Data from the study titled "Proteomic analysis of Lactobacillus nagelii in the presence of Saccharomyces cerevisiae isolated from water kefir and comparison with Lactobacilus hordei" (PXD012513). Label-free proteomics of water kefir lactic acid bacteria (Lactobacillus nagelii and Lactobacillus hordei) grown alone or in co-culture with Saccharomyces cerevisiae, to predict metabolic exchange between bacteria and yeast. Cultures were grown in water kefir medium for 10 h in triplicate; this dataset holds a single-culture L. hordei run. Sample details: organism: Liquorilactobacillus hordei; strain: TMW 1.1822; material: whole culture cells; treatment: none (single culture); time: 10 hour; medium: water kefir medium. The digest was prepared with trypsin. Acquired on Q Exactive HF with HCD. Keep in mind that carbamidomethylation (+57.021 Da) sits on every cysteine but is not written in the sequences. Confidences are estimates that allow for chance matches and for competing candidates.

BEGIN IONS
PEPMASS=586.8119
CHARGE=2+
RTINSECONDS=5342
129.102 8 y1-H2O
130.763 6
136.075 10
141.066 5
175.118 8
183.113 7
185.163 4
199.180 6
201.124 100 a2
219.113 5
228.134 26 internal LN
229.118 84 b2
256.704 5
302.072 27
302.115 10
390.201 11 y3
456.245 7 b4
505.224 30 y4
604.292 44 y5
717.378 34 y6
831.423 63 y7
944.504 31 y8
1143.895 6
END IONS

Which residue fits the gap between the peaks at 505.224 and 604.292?
Observed 99.068, residue mass 99.068, matched to valine (V).

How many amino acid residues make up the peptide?
The peptide is 10 residues long.

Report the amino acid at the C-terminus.
Residue: lysine (K).

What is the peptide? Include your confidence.
DLLNLVDNEK
Match confidence: near certain, 99%

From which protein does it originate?
Multidrug ABC transporter ATP-binding protein (BSQ49_07980, A0A3S6QQ29, Liquorilactobacillus hordei), residues 171 to 180.